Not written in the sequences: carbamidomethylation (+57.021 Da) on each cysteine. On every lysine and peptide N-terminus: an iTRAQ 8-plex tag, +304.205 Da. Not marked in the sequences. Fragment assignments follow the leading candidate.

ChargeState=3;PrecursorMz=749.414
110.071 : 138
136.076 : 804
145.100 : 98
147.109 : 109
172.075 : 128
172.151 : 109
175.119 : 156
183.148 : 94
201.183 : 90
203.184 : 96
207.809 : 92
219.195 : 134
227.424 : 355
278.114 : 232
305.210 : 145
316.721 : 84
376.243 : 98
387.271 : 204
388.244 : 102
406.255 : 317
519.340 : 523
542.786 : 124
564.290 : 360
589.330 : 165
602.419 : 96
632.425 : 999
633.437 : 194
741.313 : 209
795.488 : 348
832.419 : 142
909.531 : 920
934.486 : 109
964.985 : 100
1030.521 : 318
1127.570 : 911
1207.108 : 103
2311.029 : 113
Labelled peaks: 632.425 = b3, 909.531 = b5, 1127.570 = y10, 136.076 = immonium Y, 519.340 = b2, 564.290 = y10(2+), 795.488 = b4, 1030.521 = y9, 406.255 = b1, 278.114 = internal-YN, 387.271 = y3, 589.330 = y5, 175.119 = y1, 305.210 = tag ion, 832.419 = y7
Call: TLLYNPLPPTNESDVIR [near certain]
Mods: only the fixed ones; Chemical formula: C94[13C]7H164N25[15N]O31; Theoretical neutral mass: 2245.2261 Da; Stretches of unproven order: P6-L7, P9-T10, N11-E12, S13-D14, V15-I16

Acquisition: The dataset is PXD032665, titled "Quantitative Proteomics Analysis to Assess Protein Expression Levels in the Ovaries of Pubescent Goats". Derived from Capra hircus. Proteolytic enzyme: trypsin. Note that the instrument was Q Exactive HF.